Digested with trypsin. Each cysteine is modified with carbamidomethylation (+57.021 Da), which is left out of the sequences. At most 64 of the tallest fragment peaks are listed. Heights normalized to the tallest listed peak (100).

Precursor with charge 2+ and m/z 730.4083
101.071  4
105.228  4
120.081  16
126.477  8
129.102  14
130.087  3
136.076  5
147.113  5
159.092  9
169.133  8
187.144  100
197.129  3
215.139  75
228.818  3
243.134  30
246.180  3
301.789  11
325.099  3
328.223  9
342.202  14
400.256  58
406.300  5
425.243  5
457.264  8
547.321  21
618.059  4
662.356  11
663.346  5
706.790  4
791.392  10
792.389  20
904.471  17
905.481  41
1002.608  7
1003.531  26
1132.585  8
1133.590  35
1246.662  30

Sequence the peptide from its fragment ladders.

The neutral mass is 1458.802 Da for the 2+ precursor at m/z 730.4083.

For the y series, read from the C-terminus and start from water plus a proton (19.018):
y1 147.113: +128.095 = K
y2 246.180: +99.067 = V
y4 400.256: +154.076 = a gap that could be G + P
y5 547.321: +147.065 = F
y6 662.356: +115.035 = D
y7 791.392: +129.036 = E
y8 904.471: +113.079 = L/I
y9 1003.531: +99.060 = V
y10 1132.585: +129.054 = E
From the final y ion to the full peptide (MH+): 327.22 = a gap, left open

b series, reading in from the N-terminus, initial value a proton (1.007):
b2 215.139: +214.132 = a gap that could be L/I + T
b3 328.223: +113.084 = L/I
b4 457.264: +129.041 = E

Result: <214.132>LEVLEDF<154.076>VK, incomplete where a mass is shown. L stands for leucine or isoleucine, which have the same mass.

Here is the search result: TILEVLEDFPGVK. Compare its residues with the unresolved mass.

TI weighs 214.132, for the gap of 214.132.
PG weighs 154.074, for the gap of 154.076.
Its calculated mass is 1458.797 Da, and the precursor gives 1458.802.

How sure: high, 99%
Peak identities: 187.144 is a2, 215.139 is b2, 400.256 is y4, 243.134 is internal-LE, 1003.531 is y9, 547.321 is y5, 904.471 is y8, 120.081 is immonium F, 129.102 is y1-18, 342.202 is internal-LEV, 662.356 is y6, 791.392 is y7, 328.223 is b3, 457.264 is b4, 1132.585 is y10, 147.113 is y1, 130.087 is y1-17, 197.129 is b2-18, 246.180 is y2